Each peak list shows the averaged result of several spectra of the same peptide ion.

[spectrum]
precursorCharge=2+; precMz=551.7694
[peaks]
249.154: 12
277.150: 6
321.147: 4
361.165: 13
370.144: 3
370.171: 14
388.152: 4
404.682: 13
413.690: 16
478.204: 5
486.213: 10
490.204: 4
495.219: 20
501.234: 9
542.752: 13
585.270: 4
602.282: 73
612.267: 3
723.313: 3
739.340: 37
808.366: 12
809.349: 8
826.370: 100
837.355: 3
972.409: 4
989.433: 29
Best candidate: LYSHTYYR (confidence 99%)
Chemical formula: C52H71N13O14 | Bond coverage: 5 of 7
What each peak is: 249.154 a2, 277.150 b2, 321.147 y2-NH3, 361.165 y5-H2O 2+, 370.144 internal-YSH-H2O, 370.171 y5 2+, 388.152 internal-YSH, 404.682 y6-H2O 2+, 413.690 y6 2+, 486.213 y7-H2O 2+, 495.219 y7 2+, 501.234 b4, 542.752 p-H2O 2+, 602.282 b5, 739.340 y5, 808.366 y6-H2O, 809.349 y6-NH3, 826.370 y6, 972.409 y7-NH3, 989.433 y7

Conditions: Species of origin: Zea mays. The experiment used CID for fragmentation.